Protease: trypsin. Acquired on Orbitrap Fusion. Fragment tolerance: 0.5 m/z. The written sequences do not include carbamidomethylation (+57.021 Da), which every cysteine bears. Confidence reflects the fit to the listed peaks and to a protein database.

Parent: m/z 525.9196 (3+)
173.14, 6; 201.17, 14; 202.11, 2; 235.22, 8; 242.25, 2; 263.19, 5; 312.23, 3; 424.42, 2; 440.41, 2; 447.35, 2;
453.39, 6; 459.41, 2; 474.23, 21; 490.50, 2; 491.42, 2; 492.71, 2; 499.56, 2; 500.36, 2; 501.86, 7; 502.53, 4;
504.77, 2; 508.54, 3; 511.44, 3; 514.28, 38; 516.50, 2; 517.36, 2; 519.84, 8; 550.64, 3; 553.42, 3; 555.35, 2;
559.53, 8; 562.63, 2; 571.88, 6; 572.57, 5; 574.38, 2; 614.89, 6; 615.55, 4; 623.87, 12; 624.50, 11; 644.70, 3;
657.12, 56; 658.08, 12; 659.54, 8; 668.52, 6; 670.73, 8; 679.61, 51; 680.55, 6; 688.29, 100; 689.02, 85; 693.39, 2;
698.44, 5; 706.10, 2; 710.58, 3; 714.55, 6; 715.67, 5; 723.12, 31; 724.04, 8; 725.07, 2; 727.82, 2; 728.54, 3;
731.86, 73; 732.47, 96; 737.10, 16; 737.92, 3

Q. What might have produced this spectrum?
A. ISEEDFYHLTGHK
Certainty: 99%

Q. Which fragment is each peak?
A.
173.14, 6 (a2); 201.17, 14 (b2); 202.11, 2 (n/a); 235.22, 8 (n/a); 242.25, 2 (n/a); 263.19, 5 (n/a); 312.23, 3 (n/a); 424.42, 2 (n/a); 440.41, 2 (n/a); 447.35, 2 (n/a);
453.39, 6 (n/a); 459.41, 2 (n/a); 474.23, 21 (n/a); 490.50, 2 (n/a); 491.42, 2 (n/a); 492.71, 2 (n/a); 499.56, 2 (n/a); 500.36, 2 (n/a); 501.86, 7 (y8(2+)); 502.53, 4 (n/a);
504.77, 2 (n/a); 508.54, 3 (n/a); 511.44, 3 (n/a); 514.28, 38 (n/a); 516.50, 2 (n/a); 517.36, 2 (n/a); 519.84, 8 (prec-18(3+)); 550.64, 3 (n/a); 553.42, 3 (n/a); 555.35, 2 (n/a);
559.53, 8 (y9(2+)); 562.63, 2 (n/a); 571.88, 6 (n/a); 572.57, 5 (n/a); 574.38, 2 (n/a); 614.89, 6 (n/a); 615.55, 4 (n/a); 623.87, 12 (y10(2+)); 624.50, 11 (n/a); 644.70, 3 (n/a);
657.12, 56 (n/a); 658.08, 12 (n/a); 659.54, 8 (n/a); 668.52, 6 (n/a); 670.73, 8 (n/a); 679.61, 51 (n/a); 680.55, 6 (n/a); 688.29, 100 (y11(2+)); 689.02, 85 (n/a); 693.39, 2 (n/a);
698.44, 5 (n/a); 706.10, 2 (n/a); 710.58, 3 (n/a); 714.55, 6 (n/a); 715.67, 5 (n/a); 723.12, 31 (n/a); 724.04, 8 (n/a); 725.07, 2 (n/a); 727.82, 2 (n/a); 728.54, 3 (n/a);
731.86, 73 (y12(2+)); 732.47, 96 (n/a); 737.10, 16 (n/a); 737.92, 3 (n/a)

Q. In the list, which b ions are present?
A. b2.

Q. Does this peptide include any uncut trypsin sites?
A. No, none.

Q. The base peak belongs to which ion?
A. Ion y11(2+) is the peak at m/z 688.29: the last 11 residues (EEDFYHLTGHK), charge 2+.

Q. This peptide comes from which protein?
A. Xylulose kinase (xylB, A0AAC9QVY4), residues 115 to 127; number of other genes with the same peptide: 1.